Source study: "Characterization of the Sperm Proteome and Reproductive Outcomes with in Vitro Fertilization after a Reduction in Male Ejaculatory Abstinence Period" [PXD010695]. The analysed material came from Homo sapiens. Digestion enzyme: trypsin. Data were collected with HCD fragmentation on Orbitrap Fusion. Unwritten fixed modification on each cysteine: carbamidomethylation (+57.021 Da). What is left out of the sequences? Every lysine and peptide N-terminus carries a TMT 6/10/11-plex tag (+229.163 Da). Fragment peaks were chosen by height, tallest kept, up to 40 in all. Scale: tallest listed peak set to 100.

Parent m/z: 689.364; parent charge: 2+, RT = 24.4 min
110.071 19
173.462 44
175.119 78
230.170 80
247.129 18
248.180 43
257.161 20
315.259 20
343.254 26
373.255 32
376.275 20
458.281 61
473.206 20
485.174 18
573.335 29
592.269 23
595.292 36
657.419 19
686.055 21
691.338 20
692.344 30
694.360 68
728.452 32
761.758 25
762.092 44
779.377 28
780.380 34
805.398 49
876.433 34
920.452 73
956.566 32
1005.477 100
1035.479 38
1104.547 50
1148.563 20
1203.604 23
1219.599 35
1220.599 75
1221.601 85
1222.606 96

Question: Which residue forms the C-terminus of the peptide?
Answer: Arginine, written R.

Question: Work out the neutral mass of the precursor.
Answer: 1376.713 Da, obtained as 2 × (m/z − 1.00728).

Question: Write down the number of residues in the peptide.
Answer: It contains 10 residues.

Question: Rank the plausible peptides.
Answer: LDSMEAEVVR
Confidence in the match: 0.99

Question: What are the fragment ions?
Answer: 1005.48 [b7], 230.17 [cleaved tag], 175.12 [y1], 920.45 [y8], 458.28 [b2], 1104.55 [b8], 805.40 [b5], 1035.48 [y9], 876.43 [b6], 373.26 [y3], 573.34 [y5], 343.25 [b1], 1203.60 [b9], 315.26 [a1], 257.16 [y2-NH3]

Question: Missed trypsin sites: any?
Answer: No.

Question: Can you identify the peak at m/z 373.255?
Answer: Ion: y3. m/z: 373.255. Corresponds to the last 3 residues (VVR), charge 1+.

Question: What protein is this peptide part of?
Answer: Outer dynein arm-docking complex subunit 3 (ODAD3, A5D8V7), residues 248 to 257.

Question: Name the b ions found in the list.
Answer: b1, b2, b5, b6, b7, b8 and b9.